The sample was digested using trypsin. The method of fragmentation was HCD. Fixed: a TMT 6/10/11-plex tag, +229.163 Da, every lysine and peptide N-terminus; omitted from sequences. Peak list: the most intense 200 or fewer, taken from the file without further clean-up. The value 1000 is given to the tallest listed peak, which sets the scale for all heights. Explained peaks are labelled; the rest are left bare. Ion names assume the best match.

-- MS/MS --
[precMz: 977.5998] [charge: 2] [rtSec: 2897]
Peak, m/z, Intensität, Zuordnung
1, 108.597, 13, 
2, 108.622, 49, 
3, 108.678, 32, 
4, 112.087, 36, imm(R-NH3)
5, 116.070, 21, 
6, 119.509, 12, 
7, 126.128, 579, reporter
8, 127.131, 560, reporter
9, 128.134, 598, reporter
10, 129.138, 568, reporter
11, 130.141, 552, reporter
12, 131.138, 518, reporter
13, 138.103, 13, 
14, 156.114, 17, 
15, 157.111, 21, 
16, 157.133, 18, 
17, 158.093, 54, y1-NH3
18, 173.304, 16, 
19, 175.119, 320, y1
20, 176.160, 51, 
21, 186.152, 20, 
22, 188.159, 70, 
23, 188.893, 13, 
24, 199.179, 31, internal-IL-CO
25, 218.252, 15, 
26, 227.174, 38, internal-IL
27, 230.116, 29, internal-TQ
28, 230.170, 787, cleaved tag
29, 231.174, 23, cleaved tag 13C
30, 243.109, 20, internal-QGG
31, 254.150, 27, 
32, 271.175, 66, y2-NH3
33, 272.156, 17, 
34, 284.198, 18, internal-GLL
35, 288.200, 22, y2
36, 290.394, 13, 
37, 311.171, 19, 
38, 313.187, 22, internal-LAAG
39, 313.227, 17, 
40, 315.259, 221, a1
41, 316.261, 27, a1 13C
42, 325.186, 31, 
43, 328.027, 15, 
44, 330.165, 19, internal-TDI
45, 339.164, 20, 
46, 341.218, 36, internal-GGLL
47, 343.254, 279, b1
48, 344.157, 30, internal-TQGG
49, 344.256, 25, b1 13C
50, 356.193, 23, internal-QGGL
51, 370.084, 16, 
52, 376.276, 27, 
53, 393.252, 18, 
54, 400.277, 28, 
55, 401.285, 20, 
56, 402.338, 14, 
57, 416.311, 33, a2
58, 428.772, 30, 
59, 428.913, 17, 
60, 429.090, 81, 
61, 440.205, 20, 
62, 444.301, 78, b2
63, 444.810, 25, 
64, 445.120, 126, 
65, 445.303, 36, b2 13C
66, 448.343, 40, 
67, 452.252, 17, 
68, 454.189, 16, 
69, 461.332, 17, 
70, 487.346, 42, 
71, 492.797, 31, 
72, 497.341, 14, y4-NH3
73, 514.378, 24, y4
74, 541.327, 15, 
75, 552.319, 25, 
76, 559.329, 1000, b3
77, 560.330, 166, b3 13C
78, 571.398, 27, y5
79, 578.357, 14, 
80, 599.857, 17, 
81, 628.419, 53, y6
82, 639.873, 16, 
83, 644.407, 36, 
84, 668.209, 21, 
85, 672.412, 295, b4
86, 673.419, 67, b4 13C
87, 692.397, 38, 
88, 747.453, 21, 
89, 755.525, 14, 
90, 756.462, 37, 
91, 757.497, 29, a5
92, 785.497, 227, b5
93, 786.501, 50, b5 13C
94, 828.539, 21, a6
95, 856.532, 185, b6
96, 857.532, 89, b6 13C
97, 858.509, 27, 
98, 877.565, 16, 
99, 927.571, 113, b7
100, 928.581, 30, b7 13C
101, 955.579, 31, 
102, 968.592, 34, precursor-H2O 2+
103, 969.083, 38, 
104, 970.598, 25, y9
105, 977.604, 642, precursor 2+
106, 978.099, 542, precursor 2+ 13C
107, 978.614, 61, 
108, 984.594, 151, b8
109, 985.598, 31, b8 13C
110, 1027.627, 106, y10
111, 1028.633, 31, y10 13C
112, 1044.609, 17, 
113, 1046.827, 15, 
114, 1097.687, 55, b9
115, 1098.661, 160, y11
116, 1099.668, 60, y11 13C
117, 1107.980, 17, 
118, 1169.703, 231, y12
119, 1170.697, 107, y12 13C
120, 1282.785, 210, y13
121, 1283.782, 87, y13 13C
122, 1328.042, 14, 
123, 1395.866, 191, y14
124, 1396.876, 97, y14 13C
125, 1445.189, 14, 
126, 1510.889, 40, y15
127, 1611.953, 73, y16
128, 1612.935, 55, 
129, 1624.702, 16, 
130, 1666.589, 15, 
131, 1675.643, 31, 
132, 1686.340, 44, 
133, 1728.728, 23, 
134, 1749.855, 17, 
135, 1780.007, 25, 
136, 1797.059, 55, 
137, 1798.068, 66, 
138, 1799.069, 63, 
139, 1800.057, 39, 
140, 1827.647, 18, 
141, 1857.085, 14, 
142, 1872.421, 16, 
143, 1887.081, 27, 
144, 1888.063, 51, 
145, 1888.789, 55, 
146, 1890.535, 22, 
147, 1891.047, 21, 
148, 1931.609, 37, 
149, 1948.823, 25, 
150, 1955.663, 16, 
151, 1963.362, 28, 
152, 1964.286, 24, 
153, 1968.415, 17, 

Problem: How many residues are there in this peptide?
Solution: 17 residues.

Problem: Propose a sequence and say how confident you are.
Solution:
1. LTDILAAGLTQGGLLLR	0.90